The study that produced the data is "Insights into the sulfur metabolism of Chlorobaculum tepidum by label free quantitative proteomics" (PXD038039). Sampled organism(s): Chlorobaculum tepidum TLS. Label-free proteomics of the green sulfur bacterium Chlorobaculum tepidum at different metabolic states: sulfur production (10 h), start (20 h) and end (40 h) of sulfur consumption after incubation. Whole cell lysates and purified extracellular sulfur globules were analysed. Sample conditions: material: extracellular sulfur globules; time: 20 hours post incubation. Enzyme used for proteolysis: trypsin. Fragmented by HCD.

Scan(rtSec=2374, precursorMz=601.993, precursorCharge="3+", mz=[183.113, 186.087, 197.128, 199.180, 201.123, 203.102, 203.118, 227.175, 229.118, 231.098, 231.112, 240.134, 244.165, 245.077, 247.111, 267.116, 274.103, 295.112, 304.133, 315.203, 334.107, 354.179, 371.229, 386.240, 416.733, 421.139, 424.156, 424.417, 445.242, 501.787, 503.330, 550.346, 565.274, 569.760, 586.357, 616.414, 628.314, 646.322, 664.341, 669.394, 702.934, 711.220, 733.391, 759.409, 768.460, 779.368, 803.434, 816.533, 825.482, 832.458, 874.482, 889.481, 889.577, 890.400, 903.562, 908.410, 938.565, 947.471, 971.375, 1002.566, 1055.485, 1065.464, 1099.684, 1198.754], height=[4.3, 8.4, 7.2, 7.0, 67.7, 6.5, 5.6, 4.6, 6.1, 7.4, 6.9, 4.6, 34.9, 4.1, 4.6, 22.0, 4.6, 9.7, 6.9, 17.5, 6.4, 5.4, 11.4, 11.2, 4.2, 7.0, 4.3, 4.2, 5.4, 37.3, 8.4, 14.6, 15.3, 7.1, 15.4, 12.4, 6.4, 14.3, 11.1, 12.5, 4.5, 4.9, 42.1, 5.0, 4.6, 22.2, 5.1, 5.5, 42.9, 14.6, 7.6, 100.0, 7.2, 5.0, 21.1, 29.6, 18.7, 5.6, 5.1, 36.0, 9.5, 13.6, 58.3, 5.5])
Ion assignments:
503.330 y_4
616.414 y_5
816.533 y_7
903.562 y_8
1099.684 y_10
550.346 y_10 2+
1198.754 y_11
186.087 b_2
Peptide matches:
1. NASGEM(+15.99)VPVSSIISLKR [90%]
Elemental formula: C76H134N22O26S | Cleavages seen: 7 of 16 | Source protein: Multidrug resistance protein, AcrB/AcrD family (CT1287, Q8KCX0) | Species: Chlorobaculum tepidum | Measured neutral mass: 1802.957 Da | Residues the ladder does not order: N1-A2, S3-M6, P8-V9, S11-I12, S14-R17
Looks chimeric with: SIIGVM(+15.99)SLAAPK (2+, m/z 601.84): b_2 201.123, y_2 244.165, y_3 315.203, b_4 371.229, y_4 386.240, y_6 586.357, y_7 733.391, y_8 832.458, y_9 889.481, y_10 1002.566